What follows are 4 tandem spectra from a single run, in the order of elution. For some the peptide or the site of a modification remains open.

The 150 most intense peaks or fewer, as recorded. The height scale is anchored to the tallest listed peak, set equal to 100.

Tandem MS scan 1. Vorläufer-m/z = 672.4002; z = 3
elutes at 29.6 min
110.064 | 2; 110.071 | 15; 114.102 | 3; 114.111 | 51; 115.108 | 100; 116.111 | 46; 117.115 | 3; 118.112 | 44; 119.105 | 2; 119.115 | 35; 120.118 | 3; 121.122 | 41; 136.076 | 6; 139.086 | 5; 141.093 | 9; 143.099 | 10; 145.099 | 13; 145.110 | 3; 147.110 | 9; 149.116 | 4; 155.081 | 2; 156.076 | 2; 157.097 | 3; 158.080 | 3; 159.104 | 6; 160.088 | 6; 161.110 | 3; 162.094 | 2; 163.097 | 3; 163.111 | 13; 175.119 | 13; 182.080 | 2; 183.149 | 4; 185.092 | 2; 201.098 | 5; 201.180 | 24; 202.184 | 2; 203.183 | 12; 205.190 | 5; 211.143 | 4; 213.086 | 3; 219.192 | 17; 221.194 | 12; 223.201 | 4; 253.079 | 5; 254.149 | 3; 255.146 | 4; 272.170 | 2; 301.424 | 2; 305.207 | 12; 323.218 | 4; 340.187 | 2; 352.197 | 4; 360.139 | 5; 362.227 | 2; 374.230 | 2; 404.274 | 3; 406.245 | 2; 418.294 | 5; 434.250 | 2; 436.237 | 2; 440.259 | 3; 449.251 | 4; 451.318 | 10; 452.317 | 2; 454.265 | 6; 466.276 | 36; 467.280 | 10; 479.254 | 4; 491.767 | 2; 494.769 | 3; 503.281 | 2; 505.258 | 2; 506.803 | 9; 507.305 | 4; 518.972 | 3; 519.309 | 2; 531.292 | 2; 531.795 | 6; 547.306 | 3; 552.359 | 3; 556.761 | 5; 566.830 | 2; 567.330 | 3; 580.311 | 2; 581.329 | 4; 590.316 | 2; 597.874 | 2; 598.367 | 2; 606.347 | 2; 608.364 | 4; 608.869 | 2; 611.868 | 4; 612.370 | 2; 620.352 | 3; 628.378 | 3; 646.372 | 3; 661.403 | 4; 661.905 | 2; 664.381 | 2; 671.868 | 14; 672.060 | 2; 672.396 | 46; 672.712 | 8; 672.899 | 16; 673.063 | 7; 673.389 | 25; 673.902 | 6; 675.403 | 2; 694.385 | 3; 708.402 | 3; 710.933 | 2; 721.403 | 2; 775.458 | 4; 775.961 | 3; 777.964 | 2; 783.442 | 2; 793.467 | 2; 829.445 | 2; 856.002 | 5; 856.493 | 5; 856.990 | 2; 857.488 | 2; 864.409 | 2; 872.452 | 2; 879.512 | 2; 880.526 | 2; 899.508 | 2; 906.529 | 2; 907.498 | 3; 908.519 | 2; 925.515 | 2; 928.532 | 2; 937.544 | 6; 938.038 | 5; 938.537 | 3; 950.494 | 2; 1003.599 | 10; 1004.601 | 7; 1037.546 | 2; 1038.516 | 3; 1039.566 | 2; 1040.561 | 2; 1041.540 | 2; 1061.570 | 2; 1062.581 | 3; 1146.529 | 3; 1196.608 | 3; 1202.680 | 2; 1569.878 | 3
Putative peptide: (itraq8)-C(pam)TK(itraq8)PIVVEPPPR (confidence 90%)
Fragment matches: 114.102 reporter; 114.111 reporter; 115.108 reporter; 116.111 reporter; 117.115 reporter; 118.112 reporter; 119.105 reporter; 119.115 reporter; 120.118 reporter; 121.122 reporter; 175.119 y1; 255.146 y2-NH3; 272.170 y2; 352.197 y3-NH3; 449.251 y4-NH3; 466.276 y4; 467.280 y4 isotope; 479.254 b1; 506.803 b3++; 507.305 b3++ isotope; 580.311 b2; 611.868 b5++; 612.370 b5++ isotope; 661.403 b6++; 661.905 b6++ isotope; 672.396 parent+++; 694.385 y6; 710.933 b7++; 775.458 b8++; 775.961 b8++ isotope; 793.467 y7; 906.529 y8; 1003.599 y9; 1004.601 y9 isotope

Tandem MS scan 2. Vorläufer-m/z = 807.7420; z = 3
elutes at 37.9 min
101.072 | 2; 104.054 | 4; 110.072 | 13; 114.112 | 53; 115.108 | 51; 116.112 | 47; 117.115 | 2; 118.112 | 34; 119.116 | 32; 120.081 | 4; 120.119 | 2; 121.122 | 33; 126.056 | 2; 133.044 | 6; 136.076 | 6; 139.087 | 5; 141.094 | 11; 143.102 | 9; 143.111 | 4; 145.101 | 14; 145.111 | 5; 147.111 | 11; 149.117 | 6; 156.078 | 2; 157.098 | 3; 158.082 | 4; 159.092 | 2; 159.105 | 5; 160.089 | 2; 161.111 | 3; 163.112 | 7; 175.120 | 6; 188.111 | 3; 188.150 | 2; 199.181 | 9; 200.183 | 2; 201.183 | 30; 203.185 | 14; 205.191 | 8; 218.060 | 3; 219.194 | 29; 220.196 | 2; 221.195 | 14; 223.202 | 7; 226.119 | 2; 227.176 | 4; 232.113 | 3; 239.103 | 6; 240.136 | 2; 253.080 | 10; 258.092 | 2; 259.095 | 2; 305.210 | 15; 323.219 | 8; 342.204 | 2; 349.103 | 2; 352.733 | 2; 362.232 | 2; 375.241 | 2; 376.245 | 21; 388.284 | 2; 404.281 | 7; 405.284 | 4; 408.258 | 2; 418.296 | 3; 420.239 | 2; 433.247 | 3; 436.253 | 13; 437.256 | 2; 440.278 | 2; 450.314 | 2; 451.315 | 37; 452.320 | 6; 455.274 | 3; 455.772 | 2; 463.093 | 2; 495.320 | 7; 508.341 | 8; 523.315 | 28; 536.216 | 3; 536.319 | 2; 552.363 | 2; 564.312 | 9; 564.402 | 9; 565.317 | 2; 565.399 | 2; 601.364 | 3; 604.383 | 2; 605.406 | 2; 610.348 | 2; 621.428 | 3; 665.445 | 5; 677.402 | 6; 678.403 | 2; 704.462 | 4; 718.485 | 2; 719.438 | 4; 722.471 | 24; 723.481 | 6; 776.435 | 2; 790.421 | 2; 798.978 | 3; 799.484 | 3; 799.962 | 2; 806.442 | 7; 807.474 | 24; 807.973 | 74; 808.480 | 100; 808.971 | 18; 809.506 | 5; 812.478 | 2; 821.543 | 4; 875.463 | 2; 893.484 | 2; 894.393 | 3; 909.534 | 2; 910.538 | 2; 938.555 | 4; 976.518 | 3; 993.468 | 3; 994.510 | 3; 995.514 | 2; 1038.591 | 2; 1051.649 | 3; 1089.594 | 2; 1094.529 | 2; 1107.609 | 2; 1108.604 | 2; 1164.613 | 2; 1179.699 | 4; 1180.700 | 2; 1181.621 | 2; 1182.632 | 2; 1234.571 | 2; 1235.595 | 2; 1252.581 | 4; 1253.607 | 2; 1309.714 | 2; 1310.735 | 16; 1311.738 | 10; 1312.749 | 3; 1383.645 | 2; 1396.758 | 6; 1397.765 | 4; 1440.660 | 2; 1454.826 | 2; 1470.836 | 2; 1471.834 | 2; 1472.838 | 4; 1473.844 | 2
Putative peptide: LLDNEGDHVTSAMGC(cam)VGTIK(itraq8) (confidence 99%)
Fragment matches: 104.054 M immonium; 110.072 H immonium; 114.112 reporter; 115.108 reporter; 116.112 reporter; 117.115 reporter; 118.112 reporter; 119.116 reporter; 120.119 reporter; 121.122 reporter; 133.044 C(cam) immonium; 199.181 a2; 200.183 a2 isotope; 227.176 b2; 342.204 b3; 349.103 int(MGC(cam)); 352.733 y4-H2O++; 451.315 y1; 452.320 y1 isotope; 564.402 y2; 665.445 y3; 704.462 y4-H2O; 722.471 y4; 723.481 y4 isotope; 821.543 y5; 894.393 b8; 993.468 b9; 1038.591 y7; 1094.529 b10; 1234.571 b12-H2O; 1252.581 b12; 1309.714 y10-H2O; 1383.645 b13; 1440.660 b14

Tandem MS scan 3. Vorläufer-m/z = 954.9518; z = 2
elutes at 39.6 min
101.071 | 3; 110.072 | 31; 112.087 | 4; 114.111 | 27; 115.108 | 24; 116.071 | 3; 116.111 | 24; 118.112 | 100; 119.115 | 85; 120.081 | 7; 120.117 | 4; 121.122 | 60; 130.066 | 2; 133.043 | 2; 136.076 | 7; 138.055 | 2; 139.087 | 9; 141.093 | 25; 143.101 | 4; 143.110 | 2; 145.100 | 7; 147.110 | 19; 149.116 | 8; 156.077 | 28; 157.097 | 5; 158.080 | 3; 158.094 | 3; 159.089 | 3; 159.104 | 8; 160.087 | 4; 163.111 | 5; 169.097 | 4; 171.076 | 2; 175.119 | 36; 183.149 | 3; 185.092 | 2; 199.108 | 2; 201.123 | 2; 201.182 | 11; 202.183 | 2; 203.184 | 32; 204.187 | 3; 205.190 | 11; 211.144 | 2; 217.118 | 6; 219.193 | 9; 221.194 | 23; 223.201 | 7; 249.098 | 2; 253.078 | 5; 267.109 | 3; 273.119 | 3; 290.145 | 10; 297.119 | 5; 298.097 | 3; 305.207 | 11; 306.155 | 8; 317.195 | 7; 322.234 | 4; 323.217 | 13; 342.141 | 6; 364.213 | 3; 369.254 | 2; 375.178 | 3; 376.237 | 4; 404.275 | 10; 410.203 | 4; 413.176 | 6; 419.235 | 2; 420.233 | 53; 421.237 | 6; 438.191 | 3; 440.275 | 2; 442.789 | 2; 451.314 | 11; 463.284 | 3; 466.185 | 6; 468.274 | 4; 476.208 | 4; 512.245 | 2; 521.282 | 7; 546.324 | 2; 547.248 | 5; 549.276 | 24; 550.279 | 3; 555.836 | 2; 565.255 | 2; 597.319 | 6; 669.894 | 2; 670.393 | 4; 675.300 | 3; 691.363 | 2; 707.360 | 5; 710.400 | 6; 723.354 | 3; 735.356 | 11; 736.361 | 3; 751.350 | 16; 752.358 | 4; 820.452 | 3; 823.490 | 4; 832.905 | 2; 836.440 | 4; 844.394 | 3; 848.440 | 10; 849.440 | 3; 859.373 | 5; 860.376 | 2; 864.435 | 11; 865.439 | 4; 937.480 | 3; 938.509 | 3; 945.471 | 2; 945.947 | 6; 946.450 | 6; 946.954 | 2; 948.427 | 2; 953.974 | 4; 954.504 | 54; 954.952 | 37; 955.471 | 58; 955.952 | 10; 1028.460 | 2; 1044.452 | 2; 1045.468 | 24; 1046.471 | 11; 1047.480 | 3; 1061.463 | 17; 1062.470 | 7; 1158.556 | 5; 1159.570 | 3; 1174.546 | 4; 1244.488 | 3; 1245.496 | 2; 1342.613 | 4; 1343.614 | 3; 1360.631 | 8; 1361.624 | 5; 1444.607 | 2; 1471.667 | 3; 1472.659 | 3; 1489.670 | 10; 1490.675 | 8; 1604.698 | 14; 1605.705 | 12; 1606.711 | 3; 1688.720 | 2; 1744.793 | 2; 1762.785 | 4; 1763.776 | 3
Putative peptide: (itraq8)-DEWLP(ox)SWQAGEDR (confidence 45%); else (itraq8)-DEW(ox)LPSWQAGEDR (confidence 15%); else (itraq8)-DEWLPSW(ox)QAGEDR (confidence 10%)
Fragment matches, taking the likeliest candidate: 101.071 Q immonium; 112.087 R-NH3 immonium; 114.111 reporter; 115.108 reporter; 116.111 reporter; 118.112 reporter; 119.115 reporter; 120.117 reporter; 121.122 reporter; 158.094 y1-NH3; 159.089 W immonium; 175.119 y1; 273.119 y2-NH3; 290.145 y2; 420.233 b1; 421.237 b1 isotope; 476.208 y4; 521.282 a2; 547.248 y5; 549.276 b2; 550.279 b2 isotope; 675.300 y6; 707.360 a3; 735.356 b3; 736.361 b3 isotope; 820.452 a4; 848.440 b4; 849.440 b4 isotope; 945.947 parent-H2O++; 946.450 parent-H2O++ isotope; 946.954 parent-H2O++ 2nd isotope; 948.427 y8; 954.952 parent++; 1044.452 y9-NH3; 1061.463 y9; 1062.470 y9 isotope; 1174.546 y10; 1342.613 y11-H2O; 1343.614 y11-H2O isotope; 1360.631 y11; 1361.624 y11 isotope; 1471.667 y12-H2O; 1472.659 y12-NH3; 1489.670 y12; 1490.675 y12 isotope

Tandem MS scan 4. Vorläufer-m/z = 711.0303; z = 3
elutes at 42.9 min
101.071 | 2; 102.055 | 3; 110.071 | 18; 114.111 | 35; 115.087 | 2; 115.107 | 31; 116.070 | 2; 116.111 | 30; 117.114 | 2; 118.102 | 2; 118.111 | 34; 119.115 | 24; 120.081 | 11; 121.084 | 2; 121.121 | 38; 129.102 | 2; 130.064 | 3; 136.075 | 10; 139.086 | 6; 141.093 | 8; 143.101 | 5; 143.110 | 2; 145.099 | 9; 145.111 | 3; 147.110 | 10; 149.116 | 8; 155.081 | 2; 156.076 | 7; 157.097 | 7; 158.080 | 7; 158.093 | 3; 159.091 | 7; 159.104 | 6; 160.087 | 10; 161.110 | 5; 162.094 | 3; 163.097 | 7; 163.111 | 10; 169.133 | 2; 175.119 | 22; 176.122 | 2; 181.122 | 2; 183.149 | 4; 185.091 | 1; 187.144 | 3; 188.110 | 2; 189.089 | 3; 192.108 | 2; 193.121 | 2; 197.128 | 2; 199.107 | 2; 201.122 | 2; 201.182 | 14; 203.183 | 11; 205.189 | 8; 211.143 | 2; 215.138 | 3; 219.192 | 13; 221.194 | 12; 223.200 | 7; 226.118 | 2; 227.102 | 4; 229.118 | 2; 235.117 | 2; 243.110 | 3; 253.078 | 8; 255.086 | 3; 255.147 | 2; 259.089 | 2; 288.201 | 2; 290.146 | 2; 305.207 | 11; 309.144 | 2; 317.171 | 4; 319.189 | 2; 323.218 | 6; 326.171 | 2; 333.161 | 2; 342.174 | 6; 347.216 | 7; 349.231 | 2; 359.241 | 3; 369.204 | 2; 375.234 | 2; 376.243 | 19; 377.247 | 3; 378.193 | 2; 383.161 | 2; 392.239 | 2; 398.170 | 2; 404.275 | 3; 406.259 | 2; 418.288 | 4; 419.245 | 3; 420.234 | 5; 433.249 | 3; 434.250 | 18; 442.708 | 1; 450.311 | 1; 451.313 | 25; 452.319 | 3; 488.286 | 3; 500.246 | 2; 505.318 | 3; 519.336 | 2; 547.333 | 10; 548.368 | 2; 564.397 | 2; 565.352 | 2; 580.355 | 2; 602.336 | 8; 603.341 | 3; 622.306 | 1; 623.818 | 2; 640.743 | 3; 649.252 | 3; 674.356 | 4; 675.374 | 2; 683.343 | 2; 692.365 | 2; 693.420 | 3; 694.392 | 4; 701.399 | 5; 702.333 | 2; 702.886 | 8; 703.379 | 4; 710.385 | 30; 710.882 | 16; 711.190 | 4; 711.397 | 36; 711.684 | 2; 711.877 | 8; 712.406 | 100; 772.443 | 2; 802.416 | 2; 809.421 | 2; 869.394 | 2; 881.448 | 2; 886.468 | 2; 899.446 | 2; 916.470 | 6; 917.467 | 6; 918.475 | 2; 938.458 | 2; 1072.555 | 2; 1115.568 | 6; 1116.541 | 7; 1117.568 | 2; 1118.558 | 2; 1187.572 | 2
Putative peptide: (itraq8)-APEVAGDDGVNQWEALR (confidence 99%)
Fragment matches: 101.071 Q immonium; 102.055 E immonium; 114.111 reporter; 115.107 reporter; 116.111 reporter; 117.114 reporter; 118.102 reporter; 118.111 reporter; 119.115 reporter; 121.121 reporter; 158.093 y1-NH3; 159.091 W immonium; 175.119 y1; 176.122 y1 isotope; 288.201 y2; 359.241 y3; 376.243 b1; 377.247 b1 isotope; 488.286 y4; 602.336 b3; 603.341 b3 isotope; 674.356 y5; 701.399 b4; 772.443 b5; 802.416 y6; 869.394 y16-H2O++; 899.446 y7-NH3; 916.470 y7; 917.467 y7 isotope; 918.475 y7 2nd isotope; 1072.555 y9; 1116.541 b9; 1187.572 y10

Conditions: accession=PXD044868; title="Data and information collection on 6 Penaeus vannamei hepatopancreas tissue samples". Origin (species): Penaeus vannamei. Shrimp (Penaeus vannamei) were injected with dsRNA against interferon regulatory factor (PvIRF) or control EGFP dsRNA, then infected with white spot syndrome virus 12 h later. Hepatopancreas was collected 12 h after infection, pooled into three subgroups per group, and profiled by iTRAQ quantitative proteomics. Recorded for this sample: material: hepatopancreas; treatment: white spot syndrome virus infection; time: 12 h post infection. Digestion: trypsin. Measurements were performed with Q Exactive HF as the instrument.